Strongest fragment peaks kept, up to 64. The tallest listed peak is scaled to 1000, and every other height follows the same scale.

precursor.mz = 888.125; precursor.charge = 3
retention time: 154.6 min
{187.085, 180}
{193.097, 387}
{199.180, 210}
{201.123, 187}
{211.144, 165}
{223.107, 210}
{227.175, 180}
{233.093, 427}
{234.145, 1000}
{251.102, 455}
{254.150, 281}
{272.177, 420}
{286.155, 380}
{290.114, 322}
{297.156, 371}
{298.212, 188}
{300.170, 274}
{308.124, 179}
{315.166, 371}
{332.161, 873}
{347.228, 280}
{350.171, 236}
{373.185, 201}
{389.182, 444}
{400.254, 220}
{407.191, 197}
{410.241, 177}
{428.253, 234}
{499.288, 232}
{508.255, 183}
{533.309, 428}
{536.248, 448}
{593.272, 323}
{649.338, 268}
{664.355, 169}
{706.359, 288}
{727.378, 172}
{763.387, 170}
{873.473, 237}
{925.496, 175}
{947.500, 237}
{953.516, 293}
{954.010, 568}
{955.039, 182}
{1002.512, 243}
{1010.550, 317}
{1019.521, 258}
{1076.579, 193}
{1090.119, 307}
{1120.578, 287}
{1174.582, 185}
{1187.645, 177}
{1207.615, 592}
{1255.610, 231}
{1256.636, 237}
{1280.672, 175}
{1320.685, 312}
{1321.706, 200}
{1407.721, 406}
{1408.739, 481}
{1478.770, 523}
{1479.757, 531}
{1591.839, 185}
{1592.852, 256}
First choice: YSVWIGGSILASLFTFQQMWISK [fairly high]
Theoretical neutral mass: 2661.3665 Da
Cleavages seen: 11 of 22
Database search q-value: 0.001
Protein match: Actin, cytoplasmic 1 (Actb, Q3UAF6)
Protein positions: 337-359
Neutral mass: 2661.353 Da
Assigned peaks: 223.107 = a(2), 233.093 = b(2)-H2O, 234.145 = y(2), 251.102 = b(2), 298.212 = int. ILA, 315.166 = int. IGGS, 332.161 = b(3)-H2O, 347.228 = y(3), 350.171 = b(3), 373.185 = int. SVW, 508.255 = a(4), 533.309 = y(4), 536.248 = b(4), 649.338 = b(5), 664.355 = y(5), 706.359 = b(6), 763.387 = b(7), 1076.579 = b(10)

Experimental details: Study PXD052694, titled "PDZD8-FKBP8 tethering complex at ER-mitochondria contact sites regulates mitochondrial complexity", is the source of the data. organism=Mus musculus. Experimental condition: strain: Neuro2a; material: cells; genotype: Pdzd8-V5-TurboID knock-in; treatment: biotin; dose: 50 µM; time: 30 min; medium: DMEM complete; extract: streptavidin-enriched biotinylated peptides. The enzyme used for digestion was trypsin. For these measurements the instrument was Q Exactive.